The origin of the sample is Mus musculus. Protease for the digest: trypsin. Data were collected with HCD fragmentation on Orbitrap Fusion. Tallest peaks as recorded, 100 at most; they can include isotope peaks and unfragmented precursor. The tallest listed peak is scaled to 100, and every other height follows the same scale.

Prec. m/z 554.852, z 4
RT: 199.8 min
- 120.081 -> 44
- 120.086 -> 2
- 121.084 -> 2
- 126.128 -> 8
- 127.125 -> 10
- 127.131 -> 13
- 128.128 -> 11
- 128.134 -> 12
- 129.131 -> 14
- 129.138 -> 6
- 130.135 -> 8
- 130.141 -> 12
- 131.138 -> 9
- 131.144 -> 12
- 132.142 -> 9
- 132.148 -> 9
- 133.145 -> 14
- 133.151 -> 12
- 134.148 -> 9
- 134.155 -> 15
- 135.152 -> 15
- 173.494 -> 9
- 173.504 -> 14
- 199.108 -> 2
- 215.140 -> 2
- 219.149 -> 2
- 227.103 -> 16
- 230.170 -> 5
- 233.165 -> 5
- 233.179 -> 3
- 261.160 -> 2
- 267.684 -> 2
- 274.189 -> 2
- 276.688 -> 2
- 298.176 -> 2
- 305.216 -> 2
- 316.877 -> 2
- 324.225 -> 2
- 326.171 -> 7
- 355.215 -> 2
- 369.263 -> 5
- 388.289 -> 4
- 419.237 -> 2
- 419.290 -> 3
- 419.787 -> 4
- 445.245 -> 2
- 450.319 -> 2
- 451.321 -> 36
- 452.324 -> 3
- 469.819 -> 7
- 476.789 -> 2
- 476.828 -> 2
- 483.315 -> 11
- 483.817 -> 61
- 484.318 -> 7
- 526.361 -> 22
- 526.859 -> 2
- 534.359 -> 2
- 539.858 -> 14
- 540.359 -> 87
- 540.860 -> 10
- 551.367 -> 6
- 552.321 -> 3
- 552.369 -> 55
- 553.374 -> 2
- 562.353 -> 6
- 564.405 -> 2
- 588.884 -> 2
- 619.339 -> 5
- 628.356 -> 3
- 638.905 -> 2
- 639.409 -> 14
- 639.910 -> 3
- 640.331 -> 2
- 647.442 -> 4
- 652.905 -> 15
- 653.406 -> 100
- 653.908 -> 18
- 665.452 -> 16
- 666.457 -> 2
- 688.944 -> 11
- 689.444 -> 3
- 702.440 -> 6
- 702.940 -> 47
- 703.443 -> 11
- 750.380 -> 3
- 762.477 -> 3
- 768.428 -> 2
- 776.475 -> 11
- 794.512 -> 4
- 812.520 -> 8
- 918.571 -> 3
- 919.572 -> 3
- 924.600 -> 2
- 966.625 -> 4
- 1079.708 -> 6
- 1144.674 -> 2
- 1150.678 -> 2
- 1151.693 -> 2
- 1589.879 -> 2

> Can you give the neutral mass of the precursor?
Mass (neutral) 2215.379 Da, computed as (m/z − 1.00728) × 4.

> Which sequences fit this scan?
[TMTpro]-K[TMTpro]TQIPEVFLTK[TMTpro], 0.99

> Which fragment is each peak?
451.321 = y(1) +K[TMTpro] | 552.369 = y(2) +T | 276.688 = y(2)(2+) | 665.452 = y(3) +L | 812.520 = y(4) +F | 369.263 = b(1)(2+) +[TMTpro]-K[TMTpro] | 419.787 = b(2)(2+) +T | 966.625 = b(3) +Q | 483.817 = b(3)(2+) | 1079.708 = b(4) +I | 540.359 = b(4)(2+) | 588.884 = b(5)(2+) +P | 653.406 = b(6)(2+) +E | 702.940 = b(7)(2+) +V | 776.475 = b(8)(2+) +F | 534.359 = y(2)-H2O | 267.684 = y(2)-H2O(2+) | 647.442 = y(3)-H2O | 324.225 = y(3)-H2O(2+) | 794.512 = y(4)-H2O | 199.108 = internal PE-CO | 215.140 = internal LT | 227.103 = internal PE | 233.165 = internal FL-CO | 261.160 = internal FL | 326.171 = internal PEV | 120.081 = imm. F | 305.216 = intact tag | 126.128 = reporter ion | 127.125 = reporter ion | 127.131 = reporter ion | 128.128 = reporter ion | 128.134 = reporter ion | 129.131 = reporter ion | 129.138 = reporter ion | 130.135 = reporter ion | 130.141 = reporter ion | 131.138 = reporter ion | 131.144 = reporter ion | 132.142 = reporter ion | 132.148 = reporter ion | 133.145 = reporter ion | 133.151 = reporter ion | 134.148 = reporter ion | 134.155 = reporter ion | 135.152 = reporter ion | 121.084 = imm. F isotope | 452.324 = y(1) isotope | 484.318 = b(3)(2+) isotope | 540.860 = b(4)(2+) isotope | 553.374 = y(2) isotope | 653.908 = b(6)(2+) isotope | 666.457 = y(3) isotope | 703.443 = b(7)(2+) isotope